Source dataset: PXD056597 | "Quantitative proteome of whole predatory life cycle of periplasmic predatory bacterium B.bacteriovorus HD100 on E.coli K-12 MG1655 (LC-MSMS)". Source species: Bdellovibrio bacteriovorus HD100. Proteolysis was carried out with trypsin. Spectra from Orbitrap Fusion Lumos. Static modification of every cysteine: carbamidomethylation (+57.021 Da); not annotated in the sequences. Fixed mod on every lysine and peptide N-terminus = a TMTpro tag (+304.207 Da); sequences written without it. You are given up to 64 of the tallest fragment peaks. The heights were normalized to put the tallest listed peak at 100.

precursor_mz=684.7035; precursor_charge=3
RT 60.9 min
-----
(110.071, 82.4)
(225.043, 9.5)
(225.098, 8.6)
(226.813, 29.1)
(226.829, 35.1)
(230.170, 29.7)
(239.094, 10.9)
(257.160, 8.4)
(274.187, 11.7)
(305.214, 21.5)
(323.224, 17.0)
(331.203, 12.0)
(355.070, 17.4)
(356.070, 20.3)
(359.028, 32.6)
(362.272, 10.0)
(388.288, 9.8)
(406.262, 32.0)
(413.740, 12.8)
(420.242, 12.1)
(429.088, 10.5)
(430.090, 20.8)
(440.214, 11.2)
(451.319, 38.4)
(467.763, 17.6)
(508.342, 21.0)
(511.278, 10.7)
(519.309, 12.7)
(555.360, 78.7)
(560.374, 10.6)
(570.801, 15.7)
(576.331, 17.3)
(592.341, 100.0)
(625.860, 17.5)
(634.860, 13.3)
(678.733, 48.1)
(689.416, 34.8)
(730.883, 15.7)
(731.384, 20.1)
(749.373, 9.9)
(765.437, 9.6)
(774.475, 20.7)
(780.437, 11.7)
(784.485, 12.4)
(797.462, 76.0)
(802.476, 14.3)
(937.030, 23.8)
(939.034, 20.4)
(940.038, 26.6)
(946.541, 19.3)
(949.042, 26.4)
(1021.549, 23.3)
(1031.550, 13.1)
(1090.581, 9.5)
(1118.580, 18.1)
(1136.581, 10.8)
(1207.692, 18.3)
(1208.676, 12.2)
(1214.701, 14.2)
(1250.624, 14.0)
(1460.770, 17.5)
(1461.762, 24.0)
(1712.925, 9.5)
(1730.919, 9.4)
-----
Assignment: TWPLNDSHNQPAIVR
Certainty: 0.99
Elemental formula: C85[13C]7H143N25[15N]2O26
Theoretical neutral mass: 2051.0873 Da
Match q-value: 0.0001
From protein: Uncharacterized protein (Bd2534, Q6MK76)
Position in protein: 342-356
Neutral mass: 2051.089 Da
Explained peaks:
-----
(110.071, 82.4) = Imm-H
(225.043, 9.5) = none
(225.098, 8.6) = int(SH)
(226.813, 29.1) = none
(226.829, 35.1) = none
(230.170, 29.7) = none
(239.094, 10.9) = none
(257.160, 8.4) = y2-NH3
(274.187, 11.7) = y2
(305.214, 21.5) = tag ion
(323.224, 17.0) = none
(331.203, 12.0) = none
(355.070, 17.4) = none
(356.070, 20.3) = none
(359.028, 32.6) = none
(362.272, 10.0) = none
(388.288, 9.8) = none
(406.262, 32.0) = b1
(413.740, 12.8) = none
(420.242, 12.1) = none
(429.088, 10.5) = none
(430.090, 20.8) = none
(440.214, 11.2) = int(PLND)
(451.319, 38.4) = none
(467.763, 17.6) = y8++
(508.342, 21.0) = none
(511.278, 10.7) = y9++
(519.309, 12.7) = none
(555.360, 78.7) = y5
(560.374, 10.6) = none
(570.801, 15.7) = none
(576.331, 17.3) = none
(592.341, 100.0) = b2
(625.860, 17.5) = none
(634.860, 13.3) = none
(678.733, 48.1) = none
(689.416, 34.8) = none
(730.883, 15.7) = y13++
(731.384, 20.1) = y13++ isotope
(749.373, 9.9) = b10++
(765.437, 9.6) = none
(774.475, 20.7) = none
(780.437, 11.7) = y7-NH3
(784.485, 12.4) = none
(797.462, 76.0) = y7
(802.476, 14.3) = b4
(937.030, 23.8) = none
(939.034, 20.4) = none
(940.038, 26.6) = none
(946.541, 19.3) = none
(949.042, 26.4) = none
(1021.549, 23.3) = y9
(1031.550, 13.1) = b6
(1090.581, 9.5) = a7
(1118.580, 18.1) = b7
(1136.581, 10.8) = y10
(1207.692, 18.3) = none
(1208.676, 12.2) = none
(1214.701, 14.2) = none
(1250.624, 14.0) = y11
(1460.770, 17.5) = y13
(1461.762, 24.0) = y13 isotope
(1712.925, 9.5) = none
(1730.919, 9.4) = none
-----